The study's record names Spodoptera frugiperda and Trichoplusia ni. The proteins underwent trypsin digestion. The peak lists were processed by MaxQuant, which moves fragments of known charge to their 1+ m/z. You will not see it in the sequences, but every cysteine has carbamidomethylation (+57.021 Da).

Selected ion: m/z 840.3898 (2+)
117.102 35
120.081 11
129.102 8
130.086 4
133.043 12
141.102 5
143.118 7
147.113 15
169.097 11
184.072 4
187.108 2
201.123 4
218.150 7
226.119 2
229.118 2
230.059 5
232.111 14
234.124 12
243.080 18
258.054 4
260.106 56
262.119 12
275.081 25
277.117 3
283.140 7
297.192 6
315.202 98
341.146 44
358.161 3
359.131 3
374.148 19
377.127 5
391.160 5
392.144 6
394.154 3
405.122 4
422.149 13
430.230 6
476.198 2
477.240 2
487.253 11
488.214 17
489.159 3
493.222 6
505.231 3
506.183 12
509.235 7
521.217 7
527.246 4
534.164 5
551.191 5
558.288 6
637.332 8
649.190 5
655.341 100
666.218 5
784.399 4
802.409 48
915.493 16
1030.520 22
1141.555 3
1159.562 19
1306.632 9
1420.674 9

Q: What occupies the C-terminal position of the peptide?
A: Lysine, K.

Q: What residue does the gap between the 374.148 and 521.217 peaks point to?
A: The gap comes to 147.069. The residue that fits is phenylalanine (F), residue mass 147.068.

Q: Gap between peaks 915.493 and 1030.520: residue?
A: The observed gap, 115.027, agrees with the residue mass of aspartate (D), 115.027.

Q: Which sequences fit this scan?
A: VCNFEDIFPAGDPAK - 0.99

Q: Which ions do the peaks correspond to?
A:
- 655.341: y7
- 315.202: y3
- 260.106: b2
- 802.409: y8
- 341.146: int. PAGD
- 275.081: int. CN
- 1030.520: y10
- 1159.562: y11
- 374.148: b3
- 915.493: y9
- 147.113: y1
- 232.111: a2
- 422.149: int. CNF
- 234.124: int. NF-CO
- 133.043: immonium C(cam)
- 262.119: int. NF
- 120.081: immonium F
- 487.253: y5
- 169.097: int. PA
- 1306.632: y12
- 1420.674: y13
- 129.102: y1-H2O
- 637.332: y7-H2O
- 218.150: y2
- 521.217: b4
- 509.235: int. PAGDPA
- 558.288: y6
- 493.222: a4
- 430.230: y4
- 392.144: int. FED
- 297.192: y3-H2O
- 391.160: int. NFE
- 551.191: int. CNFE
- 141.102: int. PA-CO
- 130.086: y1-NH3
- 784.399: y8-H2O
- 201.123: y2-NH3
- 277.117: int. FE
- 1141.555: y11-H2O
- 358.161: int. EDI
- 505.231: int. FEDI
- 226.119: int. PAG
- 229.118: int. DI

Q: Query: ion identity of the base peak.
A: That peak, m/z 655.341, is y7: the last 7 residues (PAGDPAK), charge 1+.

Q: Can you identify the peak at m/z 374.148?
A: The peak at m/z 374.148 is b3: the first 3 residues (VCN), charge 1+.